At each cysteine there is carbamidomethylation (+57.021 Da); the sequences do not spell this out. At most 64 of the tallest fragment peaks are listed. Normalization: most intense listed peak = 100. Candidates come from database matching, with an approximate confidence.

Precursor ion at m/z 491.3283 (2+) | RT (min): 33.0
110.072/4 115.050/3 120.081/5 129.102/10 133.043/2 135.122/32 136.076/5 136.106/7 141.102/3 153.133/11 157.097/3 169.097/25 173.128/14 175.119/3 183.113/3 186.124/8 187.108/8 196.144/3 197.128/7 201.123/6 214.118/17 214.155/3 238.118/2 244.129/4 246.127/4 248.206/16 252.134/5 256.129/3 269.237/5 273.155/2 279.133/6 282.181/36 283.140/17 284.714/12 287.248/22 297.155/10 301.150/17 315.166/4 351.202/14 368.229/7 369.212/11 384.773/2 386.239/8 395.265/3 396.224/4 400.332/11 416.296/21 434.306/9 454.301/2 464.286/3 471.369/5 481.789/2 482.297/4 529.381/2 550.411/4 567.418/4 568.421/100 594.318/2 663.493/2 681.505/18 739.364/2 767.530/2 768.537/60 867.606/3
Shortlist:
1. GGVSLPALK(+6)K(+6): 0.99
Molecular formula: C32[13C]12H80N12O12; Error: -0.1 ppm; Explained intensity: 81%; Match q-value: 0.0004; Residues whose order the peaks leave open: none
What each peak is: [(115.050, "b2"), (129.102, "int(GV-CO)"), (135.122, "y1-H2O"), (136.106, "y1-NH3"), (141.102, "int(PA-CO)"), (153.133, "y1"), (157.097, "int(GV)"), (169.097, "int(PA)"), (173.128, "int(SL-CO)"), (183.113, "int(SL-H2O)"), (186.124, "a3"), (187.108, "int(VS)"), (201.123, "int(SL)"), (214.118, "b3"), (244.129, "int(GVS)"), (248.206, "int(LK(+6))"), (269.237, "y2-H2O"), (273.155, "a4"), (282.181, "int(LPA)"), (283.140, "b4-H2O"), (284.714, "y5^2"), (287.248, "y2"), (301.150, "b4"), (369.212, "int(SLPA)"), (384.773, "y7^2"), (395.265, "int(LPAL)"), (396.224, "b5-H2O"), (400.332, "y3"), (416.296, "int(PALK(+6))"), (434.306, "y8^2"), (454.301, "y9-NH3^2"), (471.369, "y4"), (568.421, "y5"), (681.505, "y6"), (768.537, "y7"), (867.606, "y8")]

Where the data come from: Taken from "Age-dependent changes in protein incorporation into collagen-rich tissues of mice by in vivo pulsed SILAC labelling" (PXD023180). The material is from Mus musculus. For digestion, trypsin was used. The method of fragmentation was HCD.